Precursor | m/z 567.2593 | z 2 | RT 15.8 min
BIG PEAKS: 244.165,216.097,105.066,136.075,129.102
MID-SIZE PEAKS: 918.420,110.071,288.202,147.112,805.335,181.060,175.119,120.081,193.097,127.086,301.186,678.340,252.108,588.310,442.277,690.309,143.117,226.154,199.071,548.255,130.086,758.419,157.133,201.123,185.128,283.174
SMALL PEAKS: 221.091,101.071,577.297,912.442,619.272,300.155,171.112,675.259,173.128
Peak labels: 147.112 y_1 | 244.165 y_2 | 619.272 y_5 | 690.309 y_6 | 805.335 y_7 | 918.420 y_8 | 216.097 b_2 | 129.102 y_1-H2O | 130.086 y_1-NH3 | 226.154 y_2-H2O | 199.071 b_2-NH3 | 301.186 a_3 | 300.155 int(LDA) | 101.071 imm. Q
Assignment: SQLDAMEDPK (very strong)
Elemental formula: C46H76N12O19S
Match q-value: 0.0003
Precursor neutral mass: 1132.504 Da

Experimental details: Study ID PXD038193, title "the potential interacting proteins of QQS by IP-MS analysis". Source organism: Arabidopsis thaliana. Recorded for this sample: material: anthers; time: flower stage 12-15; genotype: QQS overexpression (35S:QQS-Flag); extract: anti-FLAG immunoprecipitation. The digest was prepared with trypsin. The instrument was LTQ, and the fragmentation method was HCD.